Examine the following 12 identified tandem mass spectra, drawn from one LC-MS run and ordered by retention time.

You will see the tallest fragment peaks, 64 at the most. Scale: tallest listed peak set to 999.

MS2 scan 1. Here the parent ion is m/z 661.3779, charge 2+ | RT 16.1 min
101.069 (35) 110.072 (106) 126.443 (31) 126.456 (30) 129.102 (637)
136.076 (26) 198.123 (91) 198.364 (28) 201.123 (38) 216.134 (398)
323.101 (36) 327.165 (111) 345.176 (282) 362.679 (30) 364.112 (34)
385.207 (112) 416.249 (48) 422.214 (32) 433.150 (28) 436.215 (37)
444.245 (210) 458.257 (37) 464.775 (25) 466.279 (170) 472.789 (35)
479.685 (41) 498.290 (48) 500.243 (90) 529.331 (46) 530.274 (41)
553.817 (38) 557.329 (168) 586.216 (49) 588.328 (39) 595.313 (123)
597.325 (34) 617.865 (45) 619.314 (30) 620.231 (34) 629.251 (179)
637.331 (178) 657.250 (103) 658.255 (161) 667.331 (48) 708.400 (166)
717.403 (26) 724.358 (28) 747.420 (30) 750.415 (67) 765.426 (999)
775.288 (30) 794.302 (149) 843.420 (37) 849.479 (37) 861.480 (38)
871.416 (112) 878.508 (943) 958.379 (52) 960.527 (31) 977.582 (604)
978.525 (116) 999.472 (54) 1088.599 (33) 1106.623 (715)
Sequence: SKEVLGLEYRK
P(correct): 99%
Not ruled out: none close
Modified residues: none | Calculated mass: 1320.7402 Da | Bond coverage: 9 of 10 | Protein match: NAD-dependent epimerase/dehydratase domain-containing protein (SMACR_07303, A0A8S8ZPY3)
Ion assignments:
* 765.426 = y6
* 878.508 = y7
* 1106.623 = y9
* 129.102 = y1-H2O
* 977.582 = y8
* 216.134 = b2
* 345.176 = b3
* 444.245 = b4
* 466.279 = y3
* 557.329 = b5
* 708.400 = y5
* 595.313 = y4
* 327.165 = b3-H2O
* 198.123 = b2-H2O
* 416.249 = a4
* 529.331 = a5
* 617.865 = y10^2
* 588.328 = b10^2
* 553.817 = y9^2
* 861.480 = y7-NH3
* 597.325 = b6-NH3
* 1088.599 = y9-H2O
* 747.420 = y6-H2O
* 136.076 = immonium Y

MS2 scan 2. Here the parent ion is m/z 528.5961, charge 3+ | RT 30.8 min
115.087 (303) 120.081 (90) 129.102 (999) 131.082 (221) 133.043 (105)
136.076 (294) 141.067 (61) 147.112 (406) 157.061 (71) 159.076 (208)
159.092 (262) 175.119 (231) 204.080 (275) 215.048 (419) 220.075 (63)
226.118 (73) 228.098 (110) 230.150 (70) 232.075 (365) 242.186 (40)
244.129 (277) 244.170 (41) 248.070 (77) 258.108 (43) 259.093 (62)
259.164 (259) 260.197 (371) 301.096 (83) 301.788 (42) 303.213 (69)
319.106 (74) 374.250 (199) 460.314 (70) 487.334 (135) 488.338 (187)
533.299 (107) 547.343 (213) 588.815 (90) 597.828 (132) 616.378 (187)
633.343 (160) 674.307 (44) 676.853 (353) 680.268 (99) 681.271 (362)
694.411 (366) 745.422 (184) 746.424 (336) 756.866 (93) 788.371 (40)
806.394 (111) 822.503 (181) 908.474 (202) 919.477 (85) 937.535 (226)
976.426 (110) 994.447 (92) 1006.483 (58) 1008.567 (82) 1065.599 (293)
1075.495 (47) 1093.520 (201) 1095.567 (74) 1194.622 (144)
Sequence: AC[Carbamidomethyl]SAEGADKFSTVLK
P(correct): 99%
Not ruled out: none close
Modified residues: carbamidomethylation on C2 | Calculated mass: 1582.7661 Da | Bond coverage: 13 of 14 | Protein match: alpha-galactosidase (SMACR_08771, A0A8S8ZFF5)
Ion assignments:
* 129.102 = y1-H2O
* 147.112 = y1
* 260.197 = y2
* 694.411 = y6
* 232.075 = b2
* 676.853 = y13^2
* 1065.599 = y10
* 204.080 = a2
* 937.535 = y8
* 547.343 = y5
* 822.503 = y7
* 633.343 = y12^2
* 1194.622 = y11
* 597.828 = y11^2
* 533.299 = y10^2
* 133.043 = immonium C(cam)
* 756.866 = y14^2
* 120.081 = immonium F
* 588.815 = y11-H2O^2
* 301.096 = b3-H2O
* 1008.567 = y9
* 319.106 = b3
* 460.314 = y4
* 258.108 = int AEG
* 242.186 = y2-H2O
Probably mixed in: TKEEWYEEIAKR/3 at m/z 527.93, with y1 175.119, b2 230.150, y2 303.213, y3 374.250, y4 487.334, y5 616.378, y6 745.422

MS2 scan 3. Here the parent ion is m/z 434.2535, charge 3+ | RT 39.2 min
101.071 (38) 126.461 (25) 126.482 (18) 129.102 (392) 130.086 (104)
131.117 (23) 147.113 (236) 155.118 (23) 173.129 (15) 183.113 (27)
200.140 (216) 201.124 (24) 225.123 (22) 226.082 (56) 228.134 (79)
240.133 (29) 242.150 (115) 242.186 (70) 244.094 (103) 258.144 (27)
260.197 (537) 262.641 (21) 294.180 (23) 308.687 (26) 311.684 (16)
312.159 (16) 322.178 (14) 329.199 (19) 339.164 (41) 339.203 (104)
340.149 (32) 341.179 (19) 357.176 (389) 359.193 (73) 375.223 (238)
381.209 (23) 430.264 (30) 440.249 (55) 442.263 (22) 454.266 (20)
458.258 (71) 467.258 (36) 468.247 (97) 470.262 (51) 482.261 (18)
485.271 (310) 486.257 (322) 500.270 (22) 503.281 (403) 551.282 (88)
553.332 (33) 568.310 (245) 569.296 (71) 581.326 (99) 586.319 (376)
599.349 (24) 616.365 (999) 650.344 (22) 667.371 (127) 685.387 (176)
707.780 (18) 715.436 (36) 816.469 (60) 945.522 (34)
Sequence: NLKETVLQDLK
P(correct): 99%
Not ruled out: none close
Modified residues: none | Calculated mass: 1299.7398 Da | Bond coverage: 9 of 10 | Protein match: PH domain-containing protein (SMACR_06313, A0A8S9A2Y7)
Ion assignments:
* 616.365 = y5
* 260.197 = y2
* 503.281 = y4
* 129.102 = y1-H2O
* 357.176 = int LQD
* 586.319 = b5
* 486.257 = y4-NH3
* 485.271 = b4
* 568.310 = b5-H2O
* 375.223 = y3
* 147.113 = y1
* 200.140 = a2
* 685.387 = b6
* 667.371 = b6-H2O
* 242.150 = int LQ
* 339.203 = b3-NH3
* 130.086 = y1-NH3
* 244.094 = int QD
* 468.247 = b4-NH3
* 228.134 = b2
* 359.193 = int KET
* 569.296 = b5-NH3
* 458.258 = int KETV
* 242.186 = y2-H2O
* 470.262 = int LQDL
* 101.071 = immonium Q
* 467.258 = b4-H2O
* 715.436 = y6
* 945.522 = y8
* 240.133 = int KE-H2O
* 258.144 = int KE
* 183.113 = int TV-H2O
* 308.687 = y5^2
* 201.124 = int TV
* 442.263 = int TVLQ
* 341.179 = int KET-H2O
* 173.129 = int TV-CO

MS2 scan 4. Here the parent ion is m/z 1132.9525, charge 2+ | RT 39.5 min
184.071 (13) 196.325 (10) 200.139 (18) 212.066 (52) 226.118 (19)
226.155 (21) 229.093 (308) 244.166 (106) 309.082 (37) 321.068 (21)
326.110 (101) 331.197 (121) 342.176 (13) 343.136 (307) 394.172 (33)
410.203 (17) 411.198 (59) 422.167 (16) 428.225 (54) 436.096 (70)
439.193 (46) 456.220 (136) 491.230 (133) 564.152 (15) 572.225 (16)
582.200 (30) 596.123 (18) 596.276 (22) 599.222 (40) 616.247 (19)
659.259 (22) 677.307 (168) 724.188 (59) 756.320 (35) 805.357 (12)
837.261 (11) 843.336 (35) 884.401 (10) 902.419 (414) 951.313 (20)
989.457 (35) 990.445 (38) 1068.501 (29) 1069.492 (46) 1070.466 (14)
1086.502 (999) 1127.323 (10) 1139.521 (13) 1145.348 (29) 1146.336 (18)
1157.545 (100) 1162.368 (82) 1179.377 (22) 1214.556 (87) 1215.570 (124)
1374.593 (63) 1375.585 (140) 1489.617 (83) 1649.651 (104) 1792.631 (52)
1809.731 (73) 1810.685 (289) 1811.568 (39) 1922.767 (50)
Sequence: NNNIC[Carbamidomethyl]C[Carbamidomethyl]DC[Carbamidomethyl]GAPSPQWC[Carbamidomethyl]SPK
P(correct): 99%
Not ruled out: none close
Modified residues: carbamidomethylation on C5, carbamidomethylation on C6, carbamidomethylation on C8 and carbamidomethylation on C16 | Calculated mass: 2263.8867 Da | Bond coverage: 16 of 18 | Protein match: Arf-GAP domain-containing protein (SMACR_04786, A0A8S9A0T4)
Ion assignments:
* 1086.502 = y9
* 902.419 = y7
* 229.093 = b2
* 343.136 = b3
* 677.307 = y5
* 456.220 = b4
* 491.230 = y4
* 1215.570 = y11 iso1
* 331.197 = y3
* 244.166 = y2
* 1649.651 = y14
* 326.110 = b3-NH3
* 1157.545 = y10
* 1214.556 = y11
* 1489.617 = y13
* 1162.368 = b10-NH3
* 436.096 = int C[Carbamidomethyl]C[Carbamidomethyl]D
* 1374.593 = y12
* 428.225 = a4
* 212.066 = b2-NH3
* 1922.767 = y16
* 439.193 = b4-NH3
* 599.222 = b5-NH3
* 989.457 = y8
* 1068.501 = y9-H2O
* 659.259 = int PQWC[Carbamidomethyl]S
* 226.155 = y2-H2O
* 321.068 = int C[Carbamidomethyl]C[Carbamidomethyl]
* 226.118 = int PQ
* 616.247 = b5
* 596.123 = int C[Carbamidomethyl]C[Carbamidomethyl]DC[Carbamidomethyl]
* 410.203 = int PSPQ
* 572.225 = int PQWC[Carbamidomethyl]
* 1139.521 = y10-H2O
* 342.176 = int NNI
* 805.357 = y6
* 884.401 = y7-H2O

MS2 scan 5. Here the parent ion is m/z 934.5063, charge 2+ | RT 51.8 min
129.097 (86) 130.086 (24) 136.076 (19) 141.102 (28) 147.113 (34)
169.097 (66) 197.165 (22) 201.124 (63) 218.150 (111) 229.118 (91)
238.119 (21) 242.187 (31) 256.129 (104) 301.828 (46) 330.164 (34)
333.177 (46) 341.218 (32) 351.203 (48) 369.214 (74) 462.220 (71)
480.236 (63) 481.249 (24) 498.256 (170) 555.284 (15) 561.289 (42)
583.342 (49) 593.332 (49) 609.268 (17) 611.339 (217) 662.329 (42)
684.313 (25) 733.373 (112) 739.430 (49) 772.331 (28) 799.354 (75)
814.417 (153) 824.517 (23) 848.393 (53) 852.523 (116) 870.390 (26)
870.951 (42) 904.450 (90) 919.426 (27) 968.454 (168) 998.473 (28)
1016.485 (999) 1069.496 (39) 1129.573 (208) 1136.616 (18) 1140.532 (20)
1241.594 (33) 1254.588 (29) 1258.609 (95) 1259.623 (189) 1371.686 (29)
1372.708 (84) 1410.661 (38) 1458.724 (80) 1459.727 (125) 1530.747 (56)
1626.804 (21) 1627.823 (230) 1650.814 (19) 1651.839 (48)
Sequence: KLPASLELPADATVEDAK
P(correct): 99%
Not ruled out: none close
Modified residues: none | Calculated mass: 1866.9939 Da | Bond coverage: 15 of 17 | Protein match: very-long-chain enoyl-CoA reductase (SMACR_04071, A0A8S8ZID6)
Ion assignments:
* 1016.485 = y10
* 611.339 = int PASLEL
* 1129.573 = y11
* 498.256 = int PASLE
* 1459.727 = y14 iso1
* 852.523 = b8
* 733.373 = y7
* 218.150 = y2
* 256.129 = int PAS
* 1258.609 = y12
* 1458.724 = y14
* 369.214 = int LPAS
* 462.220 = y4
* 169.097 = int PA
* 201.124 = y2-NH3
* 848.393 = y8
* 739.430 = b7
* 333.177 = y3
* 662.329 = y6
* 561.289 = y5
* 330.164 = int SLE
* 147.113 = y1
* 1241.594 = y12-NH3
* 242.187 = b2
* 1371.686 = y13
* 141.102 = int PA-CO
* 998.473 = y10-H2O
* 919.426 = y9
* 130.086 = y1-NH3
* 824.517 = a8
* 1626.804 = y16
* 238.119 = int PAS-H2O
Probably mixed in: VEVNGDNATPVYEWM[Oxidation]K/2 at m/z 934.43, with b2 229.118, y4 609.268, y5 772.331, b8 799.354, y7 968.454, y8 1069.496, y9 1140.532

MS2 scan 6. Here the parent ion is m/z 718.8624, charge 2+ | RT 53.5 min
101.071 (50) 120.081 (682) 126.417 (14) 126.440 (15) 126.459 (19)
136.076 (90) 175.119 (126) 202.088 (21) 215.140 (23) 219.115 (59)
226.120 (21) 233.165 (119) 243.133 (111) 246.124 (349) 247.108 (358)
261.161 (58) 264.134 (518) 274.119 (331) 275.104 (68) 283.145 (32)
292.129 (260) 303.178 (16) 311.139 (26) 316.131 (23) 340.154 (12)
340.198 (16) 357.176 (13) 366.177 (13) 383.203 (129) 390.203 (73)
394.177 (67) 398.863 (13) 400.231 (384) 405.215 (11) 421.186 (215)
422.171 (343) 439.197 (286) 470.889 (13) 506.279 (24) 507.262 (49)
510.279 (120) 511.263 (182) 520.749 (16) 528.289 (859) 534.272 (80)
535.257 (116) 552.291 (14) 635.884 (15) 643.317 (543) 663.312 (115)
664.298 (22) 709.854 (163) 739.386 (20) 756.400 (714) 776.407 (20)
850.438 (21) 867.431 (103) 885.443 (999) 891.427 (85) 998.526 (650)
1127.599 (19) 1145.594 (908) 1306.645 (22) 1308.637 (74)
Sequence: QYFLEIDQPQR
P(correct): 99%
Not ruled out: none close
Modified residues: none | Calculated mass: 1435.7096 Da | Bond coverage: 9 of 10 | Protein match: Aminotransferase (SMACR_01849, A0A8S9A0N3)
Ion assignments:
* 885.443 = y7
* 1145.594 = y9
* 528.289 = y4
* 756.400 = y6
* 120.081 = immonium F
* 998.526 = y8
* 643.317 = y5
* 264.134 = a2
* 400.231 = y3
* 422.171 = b3-NH3
* 274.119 = b2-H2O
* 439.197 = b3
* 292.129 = b2
* 421.186 = b3-H2O
* 511.263 = y4-NH3
* 709.854 = precursor-H2O^2
* 383.203 = y3-NH3
* 175.119 = y1
* 510.279 = y4-H2O
* 233.165 = int FL-CO
* 535.257 = b4-NH3
* 663.312 = b5-H2O
* 243.133 = int LE
* 867.431 = y7-H2O
* 136.076 = immonium Y
* 891.427 = b7-H2O
* 534.272 = b4-H2O
* 390.203 = int FLE
* 275.104 = b2-NH3
* 261.161 = int FL
* 101.071 = a1
* 283.145 = int YF-CO
* 311.139 = int YF
* 215.140 = int LE-CO
* 664.298 = b5-NH3
* 226.120 = int QP
* 303.178 = y2
* 357.176 = int IDQ

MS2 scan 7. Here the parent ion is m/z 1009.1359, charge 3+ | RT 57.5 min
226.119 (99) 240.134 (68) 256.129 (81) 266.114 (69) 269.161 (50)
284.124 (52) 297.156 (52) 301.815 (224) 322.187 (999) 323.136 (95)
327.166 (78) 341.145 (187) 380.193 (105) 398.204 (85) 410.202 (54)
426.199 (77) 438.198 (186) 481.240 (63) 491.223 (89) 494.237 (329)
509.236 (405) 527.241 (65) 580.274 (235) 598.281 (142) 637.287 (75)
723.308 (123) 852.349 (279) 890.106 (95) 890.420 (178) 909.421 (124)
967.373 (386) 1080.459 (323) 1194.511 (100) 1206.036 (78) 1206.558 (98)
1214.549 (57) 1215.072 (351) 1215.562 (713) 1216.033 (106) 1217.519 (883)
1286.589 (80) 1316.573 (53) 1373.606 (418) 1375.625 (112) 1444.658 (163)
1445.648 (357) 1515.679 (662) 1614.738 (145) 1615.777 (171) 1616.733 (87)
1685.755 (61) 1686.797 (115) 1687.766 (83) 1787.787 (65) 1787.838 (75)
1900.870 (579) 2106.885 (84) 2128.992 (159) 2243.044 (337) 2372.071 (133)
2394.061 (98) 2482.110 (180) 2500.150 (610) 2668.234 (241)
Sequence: EATGPAAGENNINTAVAAGVHIDENDGDFR
P(correct): 99%
Not ruled out: none close
Modified residues: none | Calculated mass: 3024.3809 Da | Bond coverage: 16 of 29 | Protein match: Pantetheine-phosphate adenylyltransferase family protein (SMACR_07437, A0A8S8ZP80)
Ion assignments:
* 322.187 = y2
* 1217.519 = y10
* 1515.679 = y14
* 1900.870 = y18
* 1373.606 = y12
* 509.236 = b6-H2O
* 967.373 = y8
* 494.237 = y4
* 1080.459 = y9
* 852.349 = y7
* 580.274 = b7-H2O
* 341.145 = b4-H2O
* 438.198 = b5-H2O
* 2482.110 = y24-NH3
* 1444.658 = y13
* 1614.738 = y15
* 598.281 = b7
* 723.308 = y6
* 226.119 = int GPA
* 256.129 = int TGP
* 1286.589 = b27-NH3^2
* 1206.036 = y23-NH3^2
* 327.166 = int ATGP
* 426.199 = int PAAGE
* 637.287 = b8-H2O
* 240.134 = int PAA
* 527.241 = b6
* 1685.755 = y16
* 1214.549 = y23^2
* 1316.573 = y11
* 284.124 = b3-H2O
* 297.156 = int GPAA

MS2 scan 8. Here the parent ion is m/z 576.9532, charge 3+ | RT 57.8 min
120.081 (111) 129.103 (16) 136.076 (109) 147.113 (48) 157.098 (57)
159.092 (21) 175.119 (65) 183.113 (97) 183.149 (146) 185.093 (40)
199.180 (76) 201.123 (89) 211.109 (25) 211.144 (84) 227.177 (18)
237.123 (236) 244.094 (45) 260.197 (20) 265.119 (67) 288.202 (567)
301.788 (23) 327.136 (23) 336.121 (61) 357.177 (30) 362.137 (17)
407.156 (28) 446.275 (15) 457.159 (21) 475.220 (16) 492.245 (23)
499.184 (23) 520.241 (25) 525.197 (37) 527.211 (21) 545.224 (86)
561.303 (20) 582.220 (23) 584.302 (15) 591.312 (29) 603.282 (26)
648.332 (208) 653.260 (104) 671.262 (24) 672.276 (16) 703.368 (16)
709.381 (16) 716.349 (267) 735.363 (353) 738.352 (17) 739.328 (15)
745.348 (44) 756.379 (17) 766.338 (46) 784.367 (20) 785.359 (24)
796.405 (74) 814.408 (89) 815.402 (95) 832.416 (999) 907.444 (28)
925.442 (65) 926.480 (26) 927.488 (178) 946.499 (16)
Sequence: TYYGDALLPSGTSDIR
P(correct): 99%
Not ruled out: none close
Modified residues: none | Calculated mass: 1727.8366 Da | Bond coverage: 9 of 15 | Protein match: Fumarylacetoacetase-like C-terminal domain-containing protein (SMACR_08050, A0A8S8ZQC6)
Ion assignments:
* 832.416 = y8
* 288.202 = y2
* 735.363 = y7
* 237.123 = a2
* 648.332 = y6
* 927.488 = y9-H2O
* 183.149 = int LP-CO
* 136.076 = immonium Y
* 653.260 = b6-H2O
* 815.402 = y8-NH3
* 814.408 = y15^2
* 545.224 = int PSGTSD
* 211.144 = int LP
* 199.180 = int LL-CO
* 265.119 = b2
* 175.119 = y1
* 336.121 = int YGD
* 157.098 = int PS-CO
* 766.338 = b7-H2O
* 244.094 = int GDA
* 185.093 = int PS
* 357.177 = int GDAL
* 591.312 = y5
* 407.156 = int YGDA
* 671.262 = b6
* 327.136 = int YY
* 582.220 = b5-H2O
* 499.184 = int YYGD
* 227.177 = int LL

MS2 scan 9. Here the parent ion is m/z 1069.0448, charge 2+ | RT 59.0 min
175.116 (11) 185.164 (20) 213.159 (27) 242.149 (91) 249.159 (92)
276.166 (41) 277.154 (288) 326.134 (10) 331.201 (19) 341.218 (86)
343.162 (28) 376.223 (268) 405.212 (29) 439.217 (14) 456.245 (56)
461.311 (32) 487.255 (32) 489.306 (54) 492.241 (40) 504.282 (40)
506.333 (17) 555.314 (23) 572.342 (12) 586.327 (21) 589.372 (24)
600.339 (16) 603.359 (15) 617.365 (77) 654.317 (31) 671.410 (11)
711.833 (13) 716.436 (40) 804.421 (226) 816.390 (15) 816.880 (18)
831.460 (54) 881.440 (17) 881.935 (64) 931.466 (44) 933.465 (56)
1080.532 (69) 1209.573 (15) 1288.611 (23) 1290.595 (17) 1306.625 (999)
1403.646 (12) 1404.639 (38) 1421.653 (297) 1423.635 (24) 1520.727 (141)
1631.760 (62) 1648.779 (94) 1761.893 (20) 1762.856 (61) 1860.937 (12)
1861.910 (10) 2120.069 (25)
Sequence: YLVLQVDPEFEPSKSETR
P(correct): 99%
Not ruled out: none close
Modified residues: none | Calculated mass: 2136.0739 Da | Bond coverage: 14 of 17 | Protein match: MGS-like domain-containing protein (SMACR_05730, A0A8S8ZBR0)
Ion assignments:
* 1306.625 = y11
* 1421.653 = y12
* 277.154 = b2
* 376.223 = b3
* 804.421 = y7
* 1520.727 = y13
* 1648.779 = y14
* 249.159 = a2
* 242.149 = int LQ
* 341.218 = int VLQ
* 617.365 = b5
* 1080.532 = y9
* 1631.760 = y14-NH3
* 456.245 = int LQVD
* 933.465 = y8
* 831.460 = b7
* 489.306 = b4
* 931.466 = b16^2
* 276.166 = y2
* 716.436 = b6
* 492.241 = y4
* 1404.639 = y12-NH3
* 461.311 = a4
* 405.212 = y3
* 343.162 = int QVD
* 213.159 = int LV
* 589.372 = a5
* 1288.611 = y11-H2O
* 185.164 = int LV-CO
* 881.440 = y15^2
* 600.339 = b5-NH3
* 1209.573 = y10
* 816.390 = y14-NH3^2
* 1860.937 = y16
* 1403.646 = y12-H2O
* 175.116 = y1
* 1861.910 = b16

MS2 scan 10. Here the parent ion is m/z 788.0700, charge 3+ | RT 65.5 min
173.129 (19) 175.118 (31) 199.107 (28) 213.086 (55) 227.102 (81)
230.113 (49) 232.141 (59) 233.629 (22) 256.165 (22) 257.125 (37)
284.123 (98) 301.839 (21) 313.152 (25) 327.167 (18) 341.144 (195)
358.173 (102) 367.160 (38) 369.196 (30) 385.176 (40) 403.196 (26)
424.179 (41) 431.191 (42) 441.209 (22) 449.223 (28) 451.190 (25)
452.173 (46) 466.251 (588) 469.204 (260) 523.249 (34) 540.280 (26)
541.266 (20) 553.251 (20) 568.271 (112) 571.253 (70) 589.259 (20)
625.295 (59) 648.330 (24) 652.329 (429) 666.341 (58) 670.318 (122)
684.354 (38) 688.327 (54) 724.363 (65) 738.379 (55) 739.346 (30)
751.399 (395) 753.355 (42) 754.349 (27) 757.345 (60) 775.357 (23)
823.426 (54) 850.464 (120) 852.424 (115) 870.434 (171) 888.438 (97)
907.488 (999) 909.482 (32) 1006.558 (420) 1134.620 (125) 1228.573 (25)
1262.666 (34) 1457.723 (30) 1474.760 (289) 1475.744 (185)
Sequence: FGPEGTVSIPDQQVGVVWPHGR
P(correct): 99%
Not ruled out: none close
Modified residues: none | Calculated mass: 2361.1866 Da | Bond coverage: 16 of 21 | Protein match: Anaphase-promoting complex subunit 4-like WD40 domain-containing protein (SMACR_06119, A0A8S8ZWC2)
Ion assignments:
* 907.488 = y8
* 466.251 = y4
* 652.329 = y5
* 1006.558 = y9
* 751.399 = y6
* 1474.760 = y13
* 469.204 = int PDQQ
* 341.144 = int PDQ
* 870.434 = b9-H2O
* 1134.620 = y10
* 670.318 = b7-H2O
* 850.464 = y7
* 568.271 = int PDQQV
* 284.123 = int GPE
* 888.438 = b9
* 227.102 = int PE
* 571.253 = b6-H2O
* 757.345 = b8-H2O
* 625.295 = int PDQQVG
* 232.141 = y2
* 213.086 = int PD
* 688.327 = b7
* 431.191 = b4
* 257.125 = int QQ
* 1262.666 = y11
* 175.118 = y1
* 369.196 = y3
* 1457.723 = y13-NH3
* 449.223 = y4-NH3
* 199.107 = int PE-CO
* 403.196 = a4
* 1228.573 = b12
* 775.357 = b8
* 256.165 = int VGV
* 233.629 = y4^2
* 589.259 = b6

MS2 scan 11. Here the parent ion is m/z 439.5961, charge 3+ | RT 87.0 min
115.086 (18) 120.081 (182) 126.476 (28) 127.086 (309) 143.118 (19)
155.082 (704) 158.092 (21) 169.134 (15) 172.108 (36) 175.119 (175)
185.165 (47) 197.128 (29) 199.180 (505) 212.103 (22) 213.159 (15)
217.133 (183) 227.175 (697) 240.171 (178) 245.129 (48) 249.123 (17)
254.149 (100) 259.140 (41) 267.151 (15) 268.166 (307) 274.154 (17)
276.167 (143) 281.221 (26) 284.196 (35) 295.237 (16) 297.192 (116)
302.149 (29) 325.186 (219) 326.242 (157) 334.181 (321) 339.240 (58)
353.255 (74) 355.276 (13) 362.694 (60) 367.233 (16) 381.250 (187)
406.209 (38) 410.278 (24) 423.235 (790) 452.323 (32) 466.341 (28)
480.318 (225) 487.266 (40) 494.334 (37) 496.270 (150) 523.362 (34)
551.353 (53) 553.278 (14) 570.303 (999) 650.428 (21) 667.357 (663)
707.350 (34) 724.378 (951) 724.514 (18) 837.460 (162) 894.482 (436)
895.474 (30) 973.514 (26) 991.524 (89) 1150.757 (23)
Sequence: LLVPGIGPFFTR
P(correct): 99%
Not ruled out: none close
Modified residues: none | Calculated mass: 1315.7652 Da | Bond coverage: 10 of 11 | Protein match: IMP-specific 5'-nucleotidase 1 (SMACR_05391, A0A8S8ZNF0)
Ion assignments:
* 570.303 = y4
* 724.378 = y6
* 423.235 = y3
* 155.082 = int PG
* 227.175 = b2
* 667.357 = y5
* 199.180 = a2
* 894.482 = y8
* 334.181 = y5^2
* 127.086 = int PG-CO
* 268.166 = int PGI
* 480.318 = b5
* 325.186 = int PGIG
* 217.133 = int PF-CO
* 120.081 = immonium F
* 175.119 = y1
* 837.460 = y7
* 326.242 = b3
* 496.270 = y9^2
* 276.167 = y2
* 254.149 = int VPG
* 362.694 = y6^2
* 245.129 = int PF
* 185.165 = int LV-CO
* 259.140 = y2-NH3
* 487.266 = y9-H2O^2
* 406.209 = y3-NH3
* 707.350 = y6-NH3
* 452.323 = a5
* 197.128 = int VP
* 302.149 = int GPF
* 158.092 = y1-NH3
* 650.428 = b7
* 249.123 = int FT
* 367.233 = int LVPG
* 169.134 = int VP-CO
* 213.159 = int LV
* 553.278 = y4-NH3

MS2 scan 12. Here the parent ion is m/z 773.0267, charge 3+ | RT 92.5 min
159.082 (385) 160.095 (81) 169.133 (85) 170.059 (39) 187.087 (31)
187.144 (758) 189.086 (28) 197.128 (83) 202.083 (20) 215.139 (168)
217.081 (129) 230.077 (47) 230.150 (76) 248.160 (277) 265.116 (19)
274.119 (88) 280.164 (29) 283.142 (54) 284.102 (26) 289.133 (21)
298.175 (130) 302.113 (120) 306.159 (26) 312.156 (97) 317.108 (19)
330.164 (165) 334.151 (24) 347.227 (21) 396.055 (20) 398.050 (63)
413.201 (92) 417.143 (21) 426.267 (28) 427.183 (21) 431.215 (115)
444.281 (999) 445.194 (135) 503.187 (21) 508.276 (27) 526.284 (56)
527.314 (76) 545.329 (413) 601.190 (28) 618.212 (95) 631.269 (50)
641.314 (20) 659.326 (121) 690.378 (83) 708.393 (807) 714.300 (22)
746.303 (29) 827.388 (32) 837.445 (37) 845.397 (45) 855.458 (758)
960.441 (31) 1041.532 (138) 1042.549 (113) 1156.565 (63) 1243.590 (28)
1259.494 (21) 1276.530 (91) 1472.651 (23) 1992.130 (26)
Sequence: TIDTLDWDNSDWFYTPVTK
P(correct): 99%
Not ruled out: none close
Modified residues: none | Calculated mass: 2316.0586 Da | Bond coverage: 15 of 18 | Protein match: Exo-1,4-beta-D-glucosaminidase (SMACR_05835, A0A8S8ZJT7)
Ion assignments:
* 444.281 = y4
* 708.393 = y6
* 187.144 = a2
* 855.458 = y7
* 545.329 = y5
* 248.160 = y2
* 215.139 = b2
* 330.164 = b3
* 1041.532 = y8
* 445.194 = int DTLD
* 298.175 = int TPV
* 217.081 = int DT
* 659.326 = b6
* 302.113 = int DW
* 431.215 = b4
* 312.156 = b3-H2O
* 413.201 = b4-H2O
* 1276.530 = b11
* 274.119 = int DW-CO
* 197.128 = b2-H2O
* 690.378 = y6-H2O
* 230.150 = y2-H2O
* 527.314 = y5-H2O
* 1156.565 = y9
* 526.284 = b5-H2O
* 230.077 = int DN
* 845.397 = b7
* 837.445 = y7-H2O
* 827.388 = b7-H2O
* 960.441 = b8
* 280.164 = int TPV-H2O
* 426.267 = y4-H2O
* 189.086 = int DT-CO
* 1243.590 = y10
* 1472.651 = y12
* 347.227 = y3
* 503.187 = int WDNS
* 417.143 = int DWD
* 1259.494 = b11-NH3
* 202.083 = int NS
* 641.314 = b6-H2O
* 265.116 = int YT
* 317.108 = int DNS

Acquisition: The sample derives from Sordaria macrospora. Sample details: strain: R19027 (wild type); genotype: wild type; genome: PRJNA391581; material: mycelium; time: 7 days; medium: BMM liquid medium; method: trypsin digestion, pH 8. The protease here was trypsin.